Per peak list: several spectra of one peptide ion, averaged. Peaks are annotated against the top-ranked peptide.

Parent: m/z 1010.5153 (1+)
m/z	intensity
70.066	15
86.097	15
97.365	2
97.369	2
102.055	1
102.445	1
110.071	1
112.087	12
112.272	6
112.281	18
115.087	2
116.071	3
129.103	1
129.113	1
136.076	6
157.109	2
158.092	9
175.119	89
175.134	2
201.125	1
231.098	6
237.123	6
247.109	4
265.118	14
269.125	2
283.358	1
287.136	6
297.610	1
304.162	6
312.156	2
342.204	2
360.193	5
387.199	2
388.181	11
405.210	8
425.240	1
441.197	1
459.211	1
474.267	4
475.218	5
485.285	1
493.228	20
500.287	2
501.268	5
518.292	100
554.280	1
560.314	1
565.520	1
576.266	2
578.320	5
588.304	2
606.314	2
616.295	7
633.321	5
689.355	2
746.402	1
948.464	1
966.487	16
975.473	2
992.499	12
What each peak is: y1 +R = 175.119, y2 +E = 304.162, y3 +T = 405.210, y4 +L = 518.292, y5 +D = 633.321, y6 +I = 746.402, b2 +YT = 265.118, b4 +ID = 493.228, b5 +L = 606.314, y1-H2O = 157.109, y3-H2O = 387.199, y4-H2O = 500.287, y4-NH3 = 501.268, y5-NH3 = 616.295, b4-H2O = 475.218, b5-H2O = 588.304, b6-H2O = 689.355, a2 = 237.123, a5 = 578.320, precursor-H2O = 992.499, internal TE = 231.098, internal IDL = 342.204, internal DLTE = 459.211, imm(L/I) = 86.097, imm(E) = 102.055, imm(R-NH3) = 112.087, imm(R) = 129.113, imm(Y) = 136.076
Assignment: YTIDLTER
ID confidence: secure, 99%
Modifications: none
Calculated monoisotopic mass: 1009.5080 Da
Backbone bonds with an ion: 6 of 7
Taxon: Escherichia coli

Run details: Sample origin: Escherichia coli. Precursors were fragmented using HCD.